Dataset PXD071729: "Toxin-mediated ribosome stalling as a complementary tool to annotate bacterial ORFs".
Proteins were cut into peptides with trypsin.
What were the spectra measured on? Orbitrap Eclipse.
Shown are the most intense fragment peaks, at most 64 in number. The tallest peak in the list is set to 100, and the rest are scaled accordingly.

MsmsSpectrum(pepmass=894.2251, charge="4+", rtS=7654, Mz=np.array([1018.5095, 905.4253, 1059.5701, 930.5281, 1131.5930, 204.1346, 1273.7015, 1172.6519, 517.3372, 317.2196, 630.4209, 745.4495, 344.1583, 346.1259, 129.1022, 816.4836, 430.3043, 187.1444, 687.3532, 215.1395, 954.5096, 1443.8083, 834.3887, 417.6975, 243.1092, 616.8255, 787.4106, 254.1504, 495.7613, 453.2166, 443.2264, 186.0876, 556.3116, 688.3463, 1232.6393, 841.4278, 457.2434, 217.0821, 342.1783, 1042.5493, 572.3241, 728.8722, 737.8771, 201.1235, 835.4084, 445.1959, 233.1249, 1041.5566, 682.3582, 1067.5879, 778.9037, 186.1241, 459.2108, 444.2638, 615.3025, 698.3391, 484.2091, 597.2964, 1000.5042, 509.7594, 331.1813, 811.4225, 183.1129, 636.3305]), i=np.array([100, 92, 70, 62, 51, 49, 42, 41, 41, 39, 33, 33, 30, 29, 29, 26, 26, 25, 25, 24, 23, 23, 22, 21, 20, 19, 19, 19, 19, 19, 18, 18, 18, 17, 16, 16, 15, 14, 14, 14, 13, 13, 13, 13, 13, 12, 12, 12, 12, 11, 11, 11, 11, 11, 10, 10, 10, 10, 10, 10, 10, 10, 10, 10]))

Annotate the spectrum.
204.1346 -> y2, 317.2196 -> y3, 430.3043 -> y4, 517.3372 -> y5, 630.4209 -> y6, 745.4495 -> y7, 816.4836 -> y8, 930.5281 -> y9, 1059.5701 -> y10, 1172.6519 -> y11, 1273.7015 -> y12, 1443.8083 -> y14, 331.1813 -> b3, 444.2638 -> b4, 572.3241 -> b5, 687.3532 -> b6, 834.3887 -> b7, 417.6975 -> b7++, 905.4253 -> b8, 453.2166 -> b8++, 1018.5095 -> b9, 509.7594 -> b9++, 1131.5930 -> b10, 1232.6393 -> b11, 616.8255 -> b11++, 737.8771 -> b14++, 787.4106 -> b15++, 129.1022 -> y1-H2O, 186.1241 -> y2-H2O, 1041.5566 -> y10-H2O, 1042.5493 -> y10-NH3, 183.1129 -> b2-NH3, 841.4278 -> b8-CH4SO, 954.5096 -> b9-CH4SO, 1000.5042 -> b9-H2O, 636.3305 -> b12-H2O++, 728.8722 -> b14-H2O++, 778.9037 -> b15-NH3++, 186.0876 -> int. GQ, 187.1444 -> int. LT-CO, 201.1235 -> int. IS, 215.1395 -> int. LT, 217.0821 -> int. SE, 243.1092 -> int. GGQ, 342.1783 -> int. GGQV, 344.1583 -> int. TGGQ, 346.1259 -> int. SEE, 445.1959 -> int. SEEV, 459.2108 -> int. ISEE

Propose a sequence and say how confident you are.
KAMLQDM[Oxidation]AILTGGQVISEEVGLTLENADLSLLGK
Assignment confidence: 0.99

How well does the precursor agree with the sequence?
theoretical_mz=894.2243; error=+0.9 ppm.